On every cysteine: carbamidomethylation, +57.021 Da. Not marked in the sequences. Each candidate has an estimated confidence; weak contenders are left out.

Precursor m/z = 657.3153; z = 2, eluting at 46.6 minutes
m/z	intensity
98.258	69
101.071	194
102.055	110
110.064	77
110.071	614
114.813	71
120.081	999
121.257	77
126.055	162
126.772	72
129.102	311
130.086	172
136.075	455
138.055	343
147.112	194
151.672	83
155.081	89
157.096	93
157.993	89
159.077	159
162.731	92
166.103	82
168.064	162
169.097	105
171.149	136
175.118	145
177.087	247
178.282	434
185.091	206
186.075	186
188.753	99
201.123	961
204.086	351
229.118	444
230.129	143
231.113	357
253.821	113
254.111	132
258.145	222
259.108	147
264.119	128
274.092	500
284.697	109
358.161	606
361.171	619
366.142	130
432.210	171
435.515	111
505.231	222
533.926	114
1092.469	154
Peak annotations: Imm-E 102.055; Imm-F 120.081; Imm-Y 136.075; PS-CO internal 157.096; y2-H2O 159.077; AP internal 169.097; y2 177.087; PS internal 185.091; a2 201.123; b2 229.118; y3 264.119; b3 358.161; y4 361.171; y5 432.210; b4 505.231
Peptide call: DIEFIYTAPSSA (confidence 0.99)
Molecular formula: C60H88N12O21; Mass error: -2.0 ppm; Bonds covered: 7 of 11; Protein: Metalloproteinase inhibitor 2 (TIMP2, P16035); Taxon: Homo sapiens; Neutral mass: 1312.616 Da

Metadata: The biological source of the sample is Homo sapiens. The study asks how leader and follower cell subpopulations, isolated from a collectively invading cancer cell population by image-guided selection (SaGA), communicate during cooperative invasion. Conditioned media from the two subpopulations were compared by label-free proteomics to define differences in their secreted proteins. Conditioned media from leader and follower cultures; label-free LC-MS/MS proteomics on Orbitrap Fusion Lumos, searched against human UniProtKB/Swiss-Prot. Sample conditions: material: conditioned medium; strain: follower subpopulation. The digest was prepared with trypsin. The fragmentation method was HCD, and the measurements were made on Thermo Orbitrap Fusion Lumos Tribrid.